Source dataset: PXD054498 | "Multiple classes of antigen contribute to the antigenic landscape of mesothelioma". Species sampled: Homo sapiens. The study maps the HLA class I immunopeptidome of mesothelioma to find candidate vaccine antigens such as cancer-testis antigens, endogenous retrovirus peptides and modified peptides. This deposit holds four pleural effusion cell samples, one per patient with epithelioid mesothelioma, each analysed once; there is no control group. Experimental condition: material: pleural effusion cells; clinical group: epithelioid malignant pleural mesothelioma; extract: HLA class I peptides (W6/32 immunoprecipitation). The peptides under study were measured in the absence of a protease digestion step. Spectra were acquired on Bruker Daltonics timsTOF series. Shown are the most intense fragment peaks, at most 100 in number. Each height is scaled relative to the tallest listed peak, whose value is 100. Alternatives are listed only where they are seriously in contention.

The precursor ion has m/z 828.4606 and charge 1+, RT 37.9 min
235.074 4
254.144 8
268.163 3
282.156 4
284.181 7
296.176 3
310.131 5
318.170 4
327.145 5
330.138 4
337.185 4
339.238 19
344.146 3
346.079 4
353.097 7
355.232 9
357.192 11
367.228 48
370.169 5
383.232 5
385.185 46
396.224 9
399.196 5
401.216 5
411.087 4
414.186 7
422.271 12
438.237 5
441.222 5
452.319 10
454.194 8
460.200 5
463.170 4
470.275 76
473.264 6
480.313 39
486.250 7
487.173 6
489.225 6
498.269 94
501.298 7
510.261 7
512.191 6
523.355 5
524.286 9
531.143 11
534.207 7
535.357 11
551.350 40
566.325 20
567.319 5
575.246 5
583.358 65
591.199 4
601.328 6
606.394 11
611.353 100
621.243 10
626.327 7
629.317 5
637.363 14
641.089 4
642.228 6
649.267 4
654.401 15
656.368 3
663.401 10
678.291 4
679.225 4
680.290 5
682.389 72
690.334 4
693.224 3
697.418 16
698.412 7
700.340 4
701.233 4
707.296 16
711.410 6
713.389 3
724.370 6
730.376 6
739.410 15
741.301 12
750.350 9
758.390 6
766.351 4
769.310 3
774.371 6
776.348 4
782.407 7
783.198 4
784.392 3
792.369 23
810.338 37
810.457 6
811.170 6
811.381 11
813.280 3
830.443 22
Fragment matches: 501.298 = y6, 697.418 = y8 +PV, 385.185 = b4, 498.269 = b5 +L, 611.353 = b6 +I, 682.389 = b7 +A, 739.410 = b8 +G, 357.192 = a4, 470.275 = a5, 583.358 = a6, 654.401 = a7, 711.410 = a8, 254.144 = PVG internal, 355.232 = GLIA internal, 367.228 = PVGL internal, 480.313 = PVGLI internal, 551.350 = PVGLIA internal, 698.412 = y8 isotope
Sequence: MPVGLIAGA
Certainty: high
Runners-up: none close
Modifications: none | Chemical formula: C37H65N9O10S | Calculated mass: 827.4575 Da | Mass error: -5.1 ppm | Intensity explained: 54% | Bond coverage: 7 of 8 | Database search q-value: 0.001 | Neutral mass: 827.453 Da | Order taken from the database: P2-V3